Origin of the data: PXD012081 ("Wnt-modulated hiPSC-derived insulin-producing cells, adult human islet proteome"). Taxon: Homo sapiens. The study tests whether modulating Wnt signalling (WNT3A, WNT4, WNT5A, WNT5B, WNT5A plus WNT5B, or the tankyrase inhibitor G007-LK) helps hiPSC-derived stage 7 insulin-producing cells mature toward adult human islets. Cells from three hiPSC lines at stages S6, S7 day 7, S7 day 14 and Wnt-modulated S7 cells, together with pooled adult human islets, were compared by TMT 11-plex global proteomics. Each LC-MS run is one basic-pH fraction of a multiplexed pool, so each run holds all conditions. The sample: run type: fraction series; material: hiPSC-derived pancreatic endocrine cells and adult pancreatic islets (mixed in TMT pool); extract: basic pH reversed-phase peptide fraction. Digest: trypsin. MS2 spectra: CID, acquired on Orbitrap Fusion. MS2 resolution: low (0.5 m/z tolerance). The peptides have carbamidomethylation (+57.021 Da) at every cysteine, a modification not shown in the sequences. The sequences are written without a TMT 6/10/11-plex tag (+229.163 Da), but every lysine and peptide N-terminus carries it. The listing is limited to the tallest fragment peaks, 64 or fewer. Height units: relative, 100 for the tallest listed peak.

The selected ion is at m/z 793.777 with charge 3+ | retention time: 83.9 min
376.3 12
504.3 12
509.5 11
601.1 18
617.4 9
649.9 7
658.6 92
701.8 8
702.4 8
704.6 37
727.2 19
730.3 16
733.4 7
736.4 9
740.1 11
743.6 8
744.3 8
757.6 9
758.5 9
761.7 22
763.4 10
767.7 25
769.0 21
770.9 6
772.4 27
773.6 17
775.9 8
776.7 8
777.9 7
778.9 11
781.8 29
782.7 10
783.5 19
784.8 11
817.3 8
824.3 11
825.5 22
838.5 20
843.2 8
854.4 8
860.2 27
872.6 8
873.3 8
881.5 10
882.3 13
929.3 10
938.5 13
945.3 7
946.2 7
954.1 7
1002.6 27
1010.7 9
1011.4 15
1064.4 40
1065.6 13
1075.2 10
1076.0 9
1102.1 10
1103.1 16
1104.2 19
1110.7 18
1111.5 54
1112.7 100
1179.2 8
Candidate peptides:
1. ENQELKDSCISLQK - 99%
Molecular formula: C93[13C]12H178N23[15N]3O33S
Share of listed intensity explained: 37%
Source protein: Calcium-binding and coiled-coil domain-containing protein 2 (CALCOCO2, Q13137)
Residues: 155-168
Protein's organism: Homo sapiens
Order not shown by the fragments: Q3-E4, K6-D7
Peak annotations: b7^2+ (658.6), y7 (1064.4), y4 (704.6), b9^2+ (781.8), y10^2+ (825.5), y9^2+ (769.0), b10^2+ (838.5), b3 or b6^2+ (601.1), b4 (730.3), y13^2+ (1011.4), y7 isotope (1065.6), b12^2+ (938.5), y1 (376.3), y2 (504.3), y3 (617.4), b5 (843.2), b8^2+ (701.8), y5 (817.3), y12^2+ (954.1)